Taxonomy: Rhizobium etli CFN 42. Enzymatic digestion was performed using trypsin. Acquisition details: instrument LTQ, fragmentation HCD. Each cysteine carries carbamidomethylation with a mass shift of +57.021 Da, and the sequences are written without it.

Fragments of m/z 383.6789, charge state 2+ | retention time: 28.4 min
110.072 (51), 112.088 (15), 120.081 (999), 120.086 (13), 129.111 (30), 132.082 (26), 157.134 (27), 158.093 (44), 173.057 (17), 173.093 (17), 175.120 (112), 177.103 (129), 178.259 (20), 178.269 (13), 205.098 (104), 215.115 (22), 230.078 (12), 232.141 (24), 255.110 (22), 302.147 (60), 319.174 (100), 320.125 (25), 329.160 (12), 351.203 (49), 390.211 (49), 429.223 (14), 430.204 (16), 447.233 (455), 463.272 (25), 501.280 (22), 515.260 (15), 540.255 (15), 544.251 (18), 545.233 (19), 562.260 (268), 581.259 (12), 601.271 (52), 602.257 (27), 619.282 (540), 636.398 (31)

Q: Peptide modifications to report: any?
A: Negative.

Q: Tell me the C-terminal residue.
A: It is arginine (R).

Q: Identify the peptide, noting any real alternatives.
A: FGDGASGR - 0.99

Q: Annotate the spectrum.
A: 112.088: immonium R-17; 120.081: immonium F; 158.093: y1-17; 173.057: internal-GD; 175.120: y1; 177.103: a2; 205.098: b2; 215.115: y2-17; 230.078: internal-GDG; 232.141: y2; 302.147: y3-17; 319.174: y3; 320.125: b3; 390.211: y4; 429.223: y5-18; 430.204: y5-17; 447.233: y5; 544.251: y6-18; 545.233: y6-17; 562.260: y6; 601.271: y7-18; 602.257: y7-17; 619.282: y7